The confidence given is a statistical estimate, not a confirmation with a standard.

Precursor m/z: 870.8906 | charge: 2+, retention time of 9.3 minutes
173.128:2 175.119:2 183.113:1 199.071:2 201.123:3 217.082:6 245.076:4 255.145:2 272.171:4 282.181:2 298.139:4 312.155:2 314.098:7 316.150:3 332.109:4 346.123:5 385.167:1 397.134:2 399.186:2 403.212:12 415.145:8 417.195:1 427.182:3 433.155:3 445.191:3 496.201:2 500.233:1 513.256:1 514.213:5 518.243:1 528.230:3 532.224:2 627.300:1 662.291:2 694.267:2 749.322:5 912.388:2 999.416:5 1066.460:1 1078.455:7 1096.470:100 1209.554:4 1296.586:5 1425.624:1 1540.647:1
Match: VTDESIPSYSGSDMPR 0.99
Molecular formula: C72H113N19O29S
Calculated mass: 1739.7672 Da
Mass error: -0.3 ppm
Peak annotations: 173.128 is a_2 | 175.119 is y_1 | 183.113 is b_2-H2O | 199.071 is int TD-H2O | 201.123 is b_2 | 217.082 is int TD | 245.076 is int DE | 255.145 is y_2-NH3 | 272.171 is y_2 | 298.139 is b_3-H2O | 314.098 is int DES-H2O | 316.150 is b_3 | 332.109 is int DES | 346.123 is int TDE | 403.212 is y_3 | 417.195 is a_4 | 427.182 is b_4-H2O | 433.155 is int TDES | 445.191 is b_4 | 514.213 is b_5-H2O | 518.243 is y_4 | 532.224 is b_5 | 627.300 is b_6-H2O | 662.291 is y_6 | 749.322 is y_7 | 912.388 is y_8 | 999.416 is y_9 | 1078.455 is y_10-H2O | 1096.470 is y_10 | 1209.554 is y_11 | 1296.586 is y_12 | 1425.624 is y_13 | 1540.647 is y_14

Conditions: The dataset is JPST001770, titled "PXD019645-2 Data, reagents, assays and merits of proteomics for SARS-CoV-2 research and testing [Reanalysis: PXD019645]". Enzymatic digestion was performed using trypsin. Instrument of acquisition: Orbitrap Fusion Lumos.